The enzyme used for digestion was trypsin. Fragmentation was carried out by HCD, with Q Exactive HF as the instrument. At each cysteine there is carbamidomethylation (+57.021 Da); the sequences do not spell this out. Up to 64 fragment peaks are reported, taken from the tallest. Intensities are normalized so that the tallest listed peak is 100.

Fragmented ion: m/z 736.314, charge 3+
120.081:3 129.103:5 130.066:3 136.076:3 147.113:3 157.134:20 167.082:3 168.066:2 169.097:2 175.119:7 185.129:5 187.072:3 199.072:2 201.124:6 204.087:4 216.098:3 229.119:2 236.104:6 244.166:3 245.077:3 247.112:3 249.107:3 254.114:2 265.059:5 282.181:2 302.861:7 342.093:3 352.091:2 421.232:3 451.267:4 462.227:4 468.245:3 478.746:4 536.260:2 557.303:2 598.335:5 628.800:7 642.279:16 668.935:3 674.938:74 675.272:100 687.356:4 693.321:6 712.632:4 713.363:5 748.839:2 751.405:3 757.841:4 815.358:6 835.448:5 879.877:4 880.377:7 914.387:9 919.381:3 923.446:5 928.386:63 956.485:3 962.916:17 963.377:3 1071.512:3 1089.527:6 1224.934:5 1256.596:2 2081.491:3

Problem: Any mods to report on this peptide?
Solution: Yes, the peptide bears phosphorylation on S4.

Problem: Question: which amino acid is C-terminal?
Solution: Residue: arginine (R).

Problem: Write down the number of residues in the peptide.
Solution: 18 residues in total.

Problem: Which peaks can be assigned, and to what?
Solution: Imm-F = 120.081, Imm-Y = 136.076, a2 = 157.134, y1 = 175.119, b2 = 185.129, b3 = 282.181, y6 2+ = 421.232, y3 = 451.267, y7 2+ = 478.746, y8 2+ = 536.260, y4 = 598.335, y10 2+ = 628.800, y16 3+ = 674.938, y16 3+ iso1 = 675.272, y11 2+ = 693.321, y17 3+ = 712.632, y5 = 713.363, y12-H2O 2+ = 748.839, y12 2+ = 757.841, y13 2+ = 815.358, y14 2+ = 879.877, y14 2+ iso1 = 880.377, y15-H3PO4 2+ = 914.387, y7 = 956.485, y16-H3PO4 2+ = 962.916, y15 2+ = 963.377, y8 = 1071.512, y10 = 1256.596

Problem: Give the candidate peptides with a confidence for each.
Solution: ALPS[Phospho]EDEEGQDDKDFYLR
Certainty: 99%